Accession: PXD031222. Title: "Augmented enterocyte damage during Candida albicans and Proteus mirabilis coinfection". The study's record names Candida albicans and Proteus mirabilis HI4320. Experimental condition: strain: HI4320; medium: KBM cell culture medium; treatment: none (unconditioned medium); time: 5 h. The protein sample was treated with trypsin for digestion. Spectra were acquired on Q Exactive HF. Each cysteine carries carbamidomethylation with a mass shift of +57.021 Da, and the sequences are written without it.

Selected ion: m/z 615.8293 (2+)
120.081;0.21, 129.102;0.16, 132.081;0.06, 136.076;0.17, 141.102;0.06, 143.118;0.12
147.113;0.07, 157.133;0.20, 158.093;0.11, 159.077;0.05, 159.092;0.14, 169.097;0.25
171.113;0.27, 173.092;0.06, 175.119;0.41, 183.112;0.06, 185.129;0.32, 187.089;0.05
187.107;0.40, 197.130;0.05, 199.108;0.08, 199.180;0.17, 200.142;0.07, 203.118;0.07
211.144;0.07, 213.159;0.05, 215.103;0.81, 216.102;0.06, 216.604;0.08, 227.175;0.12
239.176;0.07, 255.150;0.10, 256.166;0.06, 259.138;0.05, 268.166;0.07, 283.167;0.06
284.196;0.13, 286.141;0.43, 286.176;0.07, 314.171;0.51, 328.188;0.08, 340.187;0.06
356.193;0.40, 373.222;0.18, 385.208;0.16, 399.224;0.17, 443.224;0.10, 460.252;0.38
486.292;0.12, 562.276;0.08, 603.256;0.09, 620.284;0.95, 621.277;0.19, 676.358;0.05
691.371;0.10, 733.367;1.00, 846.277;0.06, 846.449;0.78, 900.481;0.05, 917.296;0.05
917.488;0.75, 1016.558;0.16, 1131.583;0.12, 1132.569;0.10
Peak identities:
y1 175.12
y3 373.22
y4 460.25
y5 620.28
y6 733.37
y7 846.45
y8 917.49
y9 1016.56
y10 1131.58
b2 215.10
b3 314.17
b4 385.21
y1-NH3 158.09
y2-NH3 259.14
y3-NH3 356.19
y4-NH3 443.22
y5-NH3 603.26
a2 187.11
a3 286.18
int(VA-CO) 143.12
int(AL-CO) 157.13
int(VA) 171.11
int(AL) 185.13
int(PT) 199.11
int(LL-CO) 199.18
int(LL) 227.18
int(VAL) 284.20
int(DVA) 286.14
int(DVAL) 399.22
Plausible peptides:
- VDVALLCSPTR	99%
Calculated monoisotopic mass: 1229.6438 Da | Mass error: +0.2 ppm | Protein match: Meso-diaminopimelate D-dehydrogenase (PMI0150, B4EU88) | Species: Proteus mirabilis | Neutral mass: 1229.644 Da | Residues whose order the peaks leave open: P9-T10